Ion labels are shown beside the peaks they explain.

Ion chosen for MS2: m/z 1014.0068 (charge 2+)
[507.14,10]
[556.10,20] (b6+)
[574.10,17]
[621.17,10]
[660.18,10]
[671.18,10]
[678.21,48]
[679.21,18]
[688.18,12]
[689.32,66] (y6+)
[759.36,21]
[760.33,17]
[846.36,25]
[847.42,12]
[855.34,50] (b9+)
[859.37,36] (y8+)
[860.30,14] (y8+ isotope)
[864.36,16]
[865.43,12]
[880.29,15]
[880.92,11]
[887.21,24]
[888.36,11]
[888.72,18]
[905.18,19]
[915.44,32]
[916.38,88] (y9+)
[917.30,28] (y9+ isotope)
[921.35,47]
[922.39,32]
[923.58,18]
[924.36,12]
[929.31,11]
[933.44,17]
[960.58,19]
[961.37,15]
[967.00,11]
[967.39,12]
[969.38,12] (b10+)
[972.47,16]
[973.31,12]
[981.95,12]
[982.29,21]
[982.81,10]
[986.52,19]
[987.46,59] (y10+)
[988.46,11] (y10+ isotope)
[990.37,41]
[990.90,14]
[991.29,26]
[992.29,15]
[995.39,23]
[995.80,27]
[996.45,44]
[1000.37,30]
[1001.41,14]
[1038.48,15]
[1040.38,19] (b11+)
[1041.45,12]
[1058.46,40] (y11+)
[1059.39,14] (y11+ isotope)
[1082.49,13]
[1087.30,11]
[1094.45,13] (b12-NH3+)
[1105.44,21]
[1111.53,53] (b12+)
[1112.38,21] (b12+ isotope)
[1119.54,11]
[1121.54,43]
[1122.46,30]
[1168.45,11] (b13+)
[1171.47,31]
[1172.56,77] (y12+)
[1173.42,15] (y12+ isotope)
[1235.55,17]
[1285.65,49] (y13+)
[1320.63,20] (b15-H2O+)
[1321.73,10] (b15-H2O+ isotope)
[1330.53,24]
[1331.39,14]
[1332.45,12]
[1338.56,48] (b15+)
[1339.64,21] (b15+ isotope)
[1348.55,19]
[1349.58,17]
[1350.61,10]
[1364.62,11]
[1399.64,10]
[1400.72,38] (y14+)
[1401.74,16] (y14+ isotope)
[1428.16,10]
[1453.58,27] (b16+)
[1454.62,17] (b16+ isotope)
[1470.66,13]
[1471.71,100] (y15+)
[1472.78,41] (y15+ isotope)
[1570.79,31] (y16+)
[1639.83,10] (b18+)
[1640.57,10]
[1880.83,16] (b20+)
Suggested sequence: GAEQAVADINAAGGIN(deam)GEQIK (prob. 98%)
Mods: deamidation on N16; Molecular formula: C84H139N25O33; Bond coverage: 13 of 20; Neutral mass: 2025.999 Da; Stretches of unproven order: G1-A5, G14-I15, G17-E18, Q19-I20

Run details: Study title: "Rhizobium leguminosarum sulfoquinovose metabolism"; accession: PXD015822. The sample under study is from Rhizobium cf. leguminosarum. The sample: material: whole cell lysate; treatment: sulfoquinovose. The protein sample was treated with trypsin for digestion. Fragmentation was carried out by CID, with LTQ Orbitrap Elite as the instrument. Fragments were measured at unit resolution, so match them within 0.5 m/z.